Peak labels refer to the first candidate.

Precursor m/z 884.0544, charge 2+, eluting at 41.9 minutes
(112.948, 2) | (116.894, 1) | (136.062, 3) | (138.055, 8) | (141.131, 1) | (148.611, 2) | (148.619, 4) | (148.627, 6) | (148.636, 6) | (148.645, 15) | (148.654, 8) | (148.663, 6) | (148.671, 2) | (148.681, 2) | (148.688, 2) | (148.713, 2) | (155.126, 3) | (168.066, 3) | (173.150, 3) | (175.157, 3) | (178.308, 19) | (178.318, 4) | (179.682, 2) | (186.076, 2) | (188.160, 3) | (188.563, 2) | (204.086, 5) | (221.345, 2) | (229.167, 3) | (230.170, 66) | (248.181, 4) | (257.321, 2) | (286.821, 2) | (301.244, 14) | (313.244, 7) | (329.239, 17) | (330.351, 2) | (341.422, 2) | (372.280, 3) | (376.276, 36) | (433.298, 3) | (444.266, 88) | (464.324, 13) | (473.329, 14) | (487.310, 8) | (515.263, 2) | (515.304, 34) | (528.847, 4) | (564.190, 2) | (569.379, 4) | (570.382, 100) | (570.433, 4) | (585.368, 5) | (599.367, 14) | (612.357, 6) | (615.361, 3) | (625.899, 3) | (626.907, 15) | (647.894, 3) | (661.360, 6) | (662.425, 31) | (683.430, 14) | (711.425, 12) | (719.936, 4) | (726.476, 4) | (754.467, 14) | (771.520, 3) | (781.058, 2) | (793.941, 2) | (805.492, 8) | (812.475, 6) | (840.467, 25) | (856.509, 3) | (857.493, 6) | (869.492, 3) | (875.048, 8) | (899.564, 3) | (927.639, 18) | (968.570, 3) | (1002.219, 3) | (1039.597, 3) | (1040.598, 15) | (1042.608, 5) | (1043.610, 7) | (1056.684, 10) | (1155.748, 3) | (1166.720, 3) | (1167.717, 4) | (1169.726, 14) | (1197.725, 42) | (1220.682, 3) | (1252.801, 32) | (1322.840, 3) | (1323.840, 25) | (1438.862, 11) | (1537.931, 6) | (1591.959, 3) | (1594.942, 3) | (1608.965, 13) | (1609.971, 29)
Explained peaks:
| m/z | ion |
|---|---|
| 376.276 | y1 |
| 473.329 | y2 |
| 570.382 | y3 |
| 927.639 | y4 |
| 1056.684 | y5 |
| 528.847 | y5^2 |
| 1155.748 | y6 |
| 1252.801 | y7 |
| 626.907 | y7^2 |
| 1323.840 | y8 |
| 662.425 | y8^2 |
| 1438.862 | y9 |
| 719.936 | y9^2 |
| 329.239 | b1 |
| 444.266 | b2 |
| 515.304 | b3 |
| 612.357 | b4 |
| 711.425 | b5 |
| 840.467 | b6 |
| 1197.725 | b7 |
| 599.367 | b7^2 |
| 647.894 | b8^2 |
| 569.379 | y6-H2O^2 |
| 301.244 | a1 |
| 487.310 | a3 |
| 683.430 | a5 |
| 812.475 | a6 |
| 1169.726 | a7 |
| 875.048 | precursor-H2O^2 |
| 230.170 | cleaved tag |
Best candidate: [+229.1629]-VDAPVEK[+229.1629]PPK[+229.1629]
Confidence in the match: 99%
Mods: a TMT 6/10/11-plex tag on the N-terminus, a TMT 6/10/11-plex tag on K7 and a TMT 6/10/11-plex tag on K10
Elemental formula: C73[13C]12H142N15[15N]3O21
Error: +1.8 ppm
Bond coverage: 9 of 9

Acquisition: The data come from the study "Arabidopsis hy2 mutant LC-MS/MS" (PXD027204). The analysed material came from Arabidopsis thaliana. The peptides result from digestion with trypsin. For these measurements the instrument was Orbitrap Fusion Lumos and fragmentation was done by HCD.